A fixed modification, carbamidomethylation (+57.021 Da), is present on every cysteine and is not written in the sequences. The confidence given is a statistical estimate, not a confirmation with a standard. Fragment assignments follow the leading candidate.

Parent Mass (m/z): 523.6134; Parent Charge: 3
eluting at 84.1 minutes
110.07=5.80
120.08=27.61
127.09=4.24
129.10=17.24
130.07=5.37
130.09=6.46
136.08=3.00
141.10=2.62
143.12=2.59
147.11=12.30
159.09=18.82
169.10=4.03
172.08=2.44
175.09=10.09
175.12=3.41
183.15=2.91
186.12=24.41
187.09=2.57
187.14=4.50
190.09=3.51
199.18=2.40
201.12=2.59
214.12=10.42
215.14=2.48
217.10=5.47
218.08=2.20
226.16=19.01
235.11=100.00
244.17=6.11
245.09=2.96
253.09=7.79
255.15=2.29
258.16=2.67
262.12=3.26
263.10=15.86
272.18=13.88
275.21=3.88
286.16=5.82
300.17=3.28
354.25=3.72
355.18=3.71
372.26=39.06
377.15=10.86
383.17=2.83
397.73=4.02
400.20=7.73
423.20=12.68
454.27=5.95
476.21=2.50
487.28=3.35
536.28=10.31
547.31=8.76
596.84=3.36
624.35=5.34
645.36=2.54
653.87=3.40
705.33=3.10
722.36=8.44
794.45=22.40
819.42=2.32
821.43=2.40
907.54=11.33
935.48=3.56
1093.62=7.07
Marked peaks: [(110.07, "Imm-H"), (120.08, "Imm-F"), (129.10, "y1-H2O"), (130.09, "y1-NH3"), (147.11, "y1"), (159.09, "Imm-W"), (186.12, "NV-CO internal"), (214.12, "NV internal"), (226.16, "PK internal"), (235.11, "a2"), (245.09, "b2-H2O"), (253.09, "HD internal"), (258.16, "VW-CO internal"), (262.12, "FN internal"), (263.10, "b2"), (272.18, "WI-CO internal"), (275.21, "y2"), (286.16, "VW internal"), (300.17, "WI internal"), (354.25, "y3-H2O"), (372.26, "y3"), (377.15, "b3"), (397.73, "y7++"), (400.20, "NVW internal"), (423.20, "GLHD internal"), (454.27, "y8++"), (476.21, "b4"), (487.28, "y4"), (547.31, "y9++"), (596.84, "y10++"), (624.35, "y5"), (653.87, "y11++"), (794.45, "y7"), (907.54, "y8"), (1093.62, "y9")]
ID: DFNVWIGLHDPKK - 99%
Monoisotopic mass: 1567.8147 Da | Cleavages seen: 10 of 12 | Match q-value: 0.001 | Protein match: Lithostathine-1-alpha (REG1A, P05451) | Residues: 95-107 | Protein's organism: Homo sapiens

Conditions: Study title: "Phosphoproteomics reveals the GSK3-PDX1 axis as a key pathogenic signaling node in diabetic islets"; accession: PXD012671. The study covers Homo sapiens and Mus musculus. Sample conditions: material: pancreatic islets. Digestion: trypsin. The measurements used Q Exactive as the mass spectrometer and HCD for fragmentation.